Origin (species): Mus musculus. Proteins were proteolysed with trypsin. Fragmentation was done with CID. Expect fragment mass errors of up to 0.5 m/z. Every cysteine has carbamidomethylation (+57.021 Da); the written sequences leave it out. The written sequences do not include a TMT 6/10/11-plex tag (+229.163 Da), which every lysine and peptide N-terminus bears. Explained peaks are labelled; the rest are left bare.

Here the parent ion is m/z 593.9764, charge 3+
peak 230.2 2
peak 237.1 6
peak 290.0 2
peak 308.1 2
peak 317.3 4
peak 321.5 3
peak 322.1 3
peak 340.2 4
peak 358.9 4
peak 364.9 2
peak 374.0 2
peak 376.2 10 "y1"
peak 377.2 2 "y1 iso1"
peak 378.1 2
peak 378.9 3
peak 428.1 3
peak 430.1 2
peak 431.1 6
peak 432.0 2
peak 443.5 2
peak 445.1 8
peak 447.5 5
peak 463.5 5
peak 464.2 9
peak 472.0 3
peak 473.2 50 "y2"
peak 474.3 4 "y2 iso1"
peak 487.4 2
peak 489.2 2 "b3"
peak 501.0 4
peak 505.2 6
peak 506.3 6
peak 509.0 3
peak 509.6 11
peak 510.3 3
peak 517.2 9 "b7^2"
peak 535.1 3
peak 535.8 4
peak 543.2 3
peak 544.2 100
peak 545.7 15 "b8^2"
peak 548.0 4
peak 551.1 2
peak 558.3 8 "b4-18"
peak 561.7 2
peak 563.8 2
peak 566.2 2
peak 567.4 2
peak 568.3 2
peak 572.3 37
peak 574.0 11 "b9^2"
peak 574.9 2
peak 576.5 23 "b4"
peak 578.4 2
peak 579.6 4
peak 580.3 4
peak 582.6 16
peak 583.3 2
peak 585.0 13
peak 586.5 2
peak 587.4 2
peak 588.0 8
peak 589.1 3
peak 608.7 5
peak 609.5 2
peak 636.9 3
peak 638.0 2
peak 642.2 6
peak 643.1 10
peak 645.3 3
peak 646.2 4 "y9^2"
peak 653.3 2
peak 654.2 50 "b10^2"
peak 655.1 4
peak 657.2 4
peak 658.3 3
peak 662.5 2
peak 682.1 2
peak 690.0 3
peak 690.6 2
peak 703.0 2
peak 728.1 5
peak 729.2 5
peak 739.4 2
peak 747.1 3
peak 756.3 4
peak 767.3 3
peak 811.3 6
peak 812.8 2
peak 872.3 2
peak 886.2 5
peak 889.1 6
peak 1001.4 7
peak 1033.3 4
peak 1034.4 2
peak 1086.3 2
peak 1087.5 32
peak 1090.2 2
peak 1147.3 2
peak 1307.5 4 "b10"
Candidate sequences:
  TGTSYFFGGCPK, probability 0.99
Mods: only the fixed ones; Theoretical neutral mass: 1778.9067 Da; Backbone bonds with an ion: 7 of 11; Protein match: Contactin-associated protein 1 (Cntnap1, O54991); Protein positions: 479-490; Order not fixed by the main ion series: T1-T3, Y5-F7